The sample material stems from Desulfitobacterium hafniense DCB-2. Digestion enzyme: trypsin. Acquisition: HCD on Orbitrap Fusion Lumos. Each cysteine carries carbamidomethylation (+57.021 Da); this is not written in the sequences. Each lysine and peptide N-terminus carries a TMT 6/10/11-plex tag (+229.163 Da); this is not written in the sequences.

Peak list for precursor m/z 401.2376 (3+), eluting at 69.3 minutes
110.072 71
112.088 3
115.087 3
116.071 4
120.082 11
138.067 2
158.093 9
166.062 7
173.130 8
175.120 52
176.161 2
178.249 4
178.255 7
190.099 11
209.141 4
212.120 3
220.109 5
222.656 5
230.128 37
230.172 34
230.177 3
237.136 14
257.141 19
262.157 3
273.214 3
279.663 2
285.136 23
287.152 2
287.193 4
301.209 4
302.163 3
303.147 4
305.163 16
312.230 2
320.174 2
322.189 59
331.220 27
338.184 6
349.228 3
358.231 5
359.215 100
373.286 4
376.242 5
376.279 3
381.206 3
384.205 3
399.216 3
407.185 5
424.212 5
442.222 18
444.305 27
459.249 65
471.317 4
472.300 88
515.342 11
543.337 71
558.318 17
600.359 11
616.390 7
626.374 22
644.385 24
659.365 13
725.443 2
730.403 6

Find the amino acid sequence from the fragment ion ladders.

Precursor at m/z 401.2376 and 3+, hence neutral mass 1200.691 Da.

From a start of water plus a proton (19.018), the y ions read from the C-terminal end:
y1 175.120: +156.102 = R
y2 322.189: +147.069 = F
y3 459.249: +137.060 = H
y4 558.318: +99.069 = V
y5 659.365: +101.047 = T
y6 730.403: +71.038 = A
Last y ion to whole peptide (MH+): 471.30 = possibly E + L/I, after taking off the terminal +229.16 (order not shown)

The b series goes from the N-terminus, and its starting value is a proton (1.007):
b1 359.215: +358.208 = E with the terminal +229.16
b2 472.300: +113.085 = L/I
b3 543.337: +71.037 = A
b4 644.385: +101.048 = T

Match = EIATVHFR, mass (calc.) = 1200.682 Da. The steps do not tell L from I, so the letters chosen there are not shown by the ladders.

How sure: confident, 99%
Explained peaks:
m/z 359.215: b1
m/z 472.300: b2
m/z 543.337: b3
m/z 110.072: immonium H
m/z 459.249: y3
m/z 322.189: y2
m/z 175.120: y1
m/z 230.128: y3²⁺
m/z 230.172: tag ion
m/z 444.305: a2
m/z 331.220: a1
m/z 644.385: b4
m/z 285.136: HF internal
m/z 626.374: b4-H2O
m/z 257.141: HF-CO internal
m/z 442.222: y3-NH3
m/z 558.318: y4
m/z 305.163: y2-NH3
m/z 237.136: VH internal
m/z 659.365: y5
m/z 120.082: immonium F
m/z 515.342: a3
m/z 158.093: y1-NH3
m/z 616.390: a4
m/z 730.403: y6
m/z 338.184: TVH internal
m/z 209.141: VH-CO internal
m/z 384.205: VHF internal
m/z 112.088: immonium R-NH3
m/z 320.174: TVH-H2O internal
m/z 725.443: b5-H2O
m/z 279.663: y4²⁺